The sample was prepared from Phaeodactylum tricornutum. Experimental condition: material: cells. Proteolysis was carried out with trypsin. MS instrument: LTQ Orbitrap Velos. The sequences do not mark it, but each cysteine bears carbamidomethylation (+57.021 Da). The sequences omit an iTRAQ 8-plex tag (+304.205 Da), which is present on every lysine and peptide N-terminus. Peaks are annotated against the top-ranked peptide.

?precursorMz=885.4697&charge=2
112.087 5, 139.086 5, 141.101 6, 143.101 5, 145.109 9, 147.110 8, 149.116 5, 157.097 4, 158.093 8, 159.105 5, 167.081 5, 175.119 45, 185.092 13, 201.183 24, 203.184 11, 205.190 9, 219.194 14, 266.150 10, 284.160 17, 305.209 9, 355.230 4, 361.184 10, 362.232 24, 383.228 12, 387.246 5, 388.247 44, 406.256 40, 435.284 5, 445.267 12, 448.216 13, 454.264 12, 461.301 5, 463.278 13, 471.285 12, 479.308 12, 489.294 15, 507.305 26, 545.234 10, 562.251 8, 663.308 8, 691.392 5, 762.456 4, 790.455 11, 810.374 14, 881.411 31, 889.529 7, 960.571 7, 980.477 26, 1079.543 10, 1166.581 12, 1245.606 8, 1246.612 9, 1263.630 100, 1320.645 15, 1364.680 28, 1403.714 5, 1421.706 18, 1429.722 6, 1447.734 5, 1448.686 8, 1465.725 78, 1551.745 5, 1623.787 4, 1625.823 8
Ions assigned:
- 175.119: y1 +R
- 361.184: y3 +GE
- 448.216: y4 +S
- 562.251: y5 +N
- 663.308: y6 +T
- 810.374: y7 +F
- 881.411: y8 +A
- 980.477: y9 +V
- 1079.543: y10 +V
- 1166.581: y11 +S
- 1263.630: y12 +P
- 1364.680: y13 +T
- 406.256: b1 +T
- 507.305: b2 +T
- 691.392: b4 +PS
- 790.455: b5 +V
- 889.529: b6 +V
- 960.571: b7 +A
- 158.093: y1-17
- 545.234: y5-17
- 1245.606: y12-18
- 1246.612: y12-17
- 489.294: b2-18
- 479.308: a2
- 157.097: int PS-28
- 167.081: int PS-18
- 185.092: int PS
- 266.150: int PSV-18
- 284.160: int PSV
- 383.228: int PSVV
- 454.264: int PSVVA
- 112.087: Imm-R-17
Peptide matches:
#1 TTPSVVAFTNSGER - 99%
Explained intensity: 58%; Bonds covered: 12 of 13; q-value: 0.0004; Protein: Heat shock protein 70 (PTTT1_LOCUS3339, A0A8J9X113); Species: Phaeodactylum tricornutum